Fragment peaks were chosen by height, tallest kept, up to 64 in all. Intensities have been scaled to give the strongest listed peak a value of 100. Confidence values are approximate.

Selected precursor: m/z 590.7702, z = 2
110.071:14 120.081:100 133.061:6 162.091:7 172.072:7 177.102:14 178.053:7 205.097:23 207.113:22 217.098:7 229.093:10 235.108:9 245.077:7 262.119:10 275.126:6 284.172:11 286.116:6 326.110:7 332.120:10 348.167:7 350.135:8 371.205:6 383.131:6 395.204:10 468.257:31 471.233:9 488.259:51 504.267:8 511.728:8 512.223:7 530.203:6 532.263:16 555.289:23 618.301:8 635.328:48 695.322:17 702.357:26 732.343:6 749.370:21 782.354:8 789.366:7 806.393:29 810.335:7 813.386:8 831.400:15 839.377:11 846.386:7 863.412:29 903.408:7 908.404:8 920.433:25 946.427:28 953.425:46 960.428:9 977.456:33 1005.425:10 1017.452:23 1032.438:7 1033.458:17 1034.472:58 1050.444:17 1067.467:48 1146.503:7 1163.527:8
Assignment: FSDEFSPSHK - 0.90
PTMs: none
Chemical formula: C53H73N13O18
Theoretical neutral mass: 1179.5197 Da
Mass error: +5.2 ppm
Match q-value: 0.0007
Taxon: Mus musculus
Residues the ladder does not order: H9-K10
Fragment annotation: 120.081 (imm. F), 468.257 (y4), 946.427 (y8), 702.357 (y6), 555.289 (y5), 207.113 (a2), 1033.458 (y9), 831.400 (y7), 110.071 (imm. H), 284.172 (y2), 235.108 (b2), 350.135 (b3), 813.386 (y7-H2O), 810.335 (b7), 217.098 (b2-H2O), 371.205 (y3)

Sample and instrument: Species of origin: Mus musculus. Sample details: strain: EGFP-SSC cell line; material: spermatogonial stem cell lysate; treatment: H3K9me2 peptide bait; time: 48 h differentiation co-culture; extract: biotin-streptavidin peptide pull-down, on-bead digest. The sample was digested using trypsin. MS instrument: Orbitrap Fusion Lumos. Charge deconvolution was applied to those fragments whose charge was readable.